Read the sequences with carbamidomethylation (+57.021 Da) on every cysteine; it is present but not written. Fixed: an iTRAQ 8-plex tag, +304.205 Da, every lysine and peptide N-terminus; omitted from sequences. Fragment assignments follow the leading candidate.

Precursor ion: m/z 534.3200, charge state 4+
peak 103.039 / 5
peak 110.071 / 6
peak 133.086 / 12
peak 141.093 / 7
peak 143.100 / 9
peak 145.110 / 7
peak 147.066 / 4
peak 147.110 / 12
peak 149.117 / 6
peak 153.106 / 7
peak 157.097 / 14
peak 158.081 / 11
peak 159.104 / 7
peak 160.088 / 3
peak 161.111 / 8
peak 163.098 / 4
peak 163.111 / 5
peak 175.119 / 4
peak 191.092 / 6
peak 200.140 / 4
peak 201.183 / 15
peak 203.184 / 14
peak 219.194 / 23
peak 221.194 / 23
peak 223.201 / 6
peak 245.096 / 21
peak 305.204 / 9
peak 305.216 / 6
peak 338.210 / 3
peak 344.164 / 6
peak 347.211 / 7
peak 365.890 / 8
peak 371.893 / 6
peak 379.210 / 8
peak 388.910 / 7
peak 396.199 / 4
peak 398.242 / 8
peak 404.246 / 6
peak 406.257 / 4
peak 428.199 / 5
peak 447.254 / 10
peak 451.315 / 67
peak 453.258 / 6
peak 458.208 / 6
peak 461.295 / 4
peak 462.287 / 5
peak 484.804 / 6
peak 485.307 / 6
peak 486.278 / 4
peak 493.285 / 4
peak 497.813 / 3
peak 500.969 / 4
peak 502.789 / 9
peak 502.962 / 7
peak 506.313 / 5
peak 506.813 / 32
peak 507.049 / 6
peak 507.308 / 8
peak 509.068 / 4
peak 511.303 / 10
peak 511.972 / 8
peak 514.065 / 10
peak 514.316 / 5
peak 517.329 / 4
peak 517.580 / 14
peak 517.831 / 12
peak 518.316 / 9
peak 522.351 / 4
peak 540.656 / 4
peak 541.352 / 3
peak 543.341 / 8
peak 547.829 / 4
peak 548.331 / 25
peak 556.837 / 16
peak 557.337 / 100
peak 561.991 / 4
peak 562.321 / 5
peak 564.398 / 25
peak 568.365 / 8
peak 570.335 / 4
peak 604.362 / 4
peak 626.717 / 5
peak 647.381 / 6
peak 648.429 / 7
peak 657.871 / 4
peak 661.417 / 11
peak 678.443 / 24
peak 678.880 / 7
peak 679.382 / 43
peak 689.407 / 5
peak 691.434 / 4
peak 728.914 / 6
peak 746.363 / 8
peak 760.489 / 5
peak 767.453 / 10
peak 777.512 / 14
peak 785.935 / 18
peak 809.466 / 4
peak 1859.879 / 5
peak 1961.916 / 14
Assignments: 451.315 y1 | 564.398 y2 | 678.443 y3 | 777.512 y4 | 511.303 y6^2 | 406.257 b1 | 493.285 b2 | 506.813 b4^2 | 557.337 b5^2 | 679.382 b7^2 | 728.914 b8^2 | 785.935 b9^2 | 661.417 y3-17 | 760.489 y4-17 | 502.789 y6-17^2 | 497.813 b4-18^2 | 548.331 b5-18^2 | 518.316 p-64^4 | 245.096 int(PM[Oxidation]) | 344.164 int(PM[Oxidation]V) | 458.208 int(PM[Oxidation]VN) | 305.216 intact tag | 507.308 b4^2 isotope
Match: TSSKTPM[Oxidation]VNLK
Chance of being right: 0.80
Other possibilities: TSSKTP[Oxidation]MVNLK (0.20)
Measured neutral mass: 2133.251 Da

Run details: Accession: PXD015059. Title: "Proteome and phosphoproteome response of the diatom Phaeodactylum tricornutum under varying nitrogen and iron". Sample: Phaeodactylum tricornutum. Experimental condition: material: cells; fraction: fraction 1. The experiment used LTQ Orbitrap Velos as its mass spectrometer.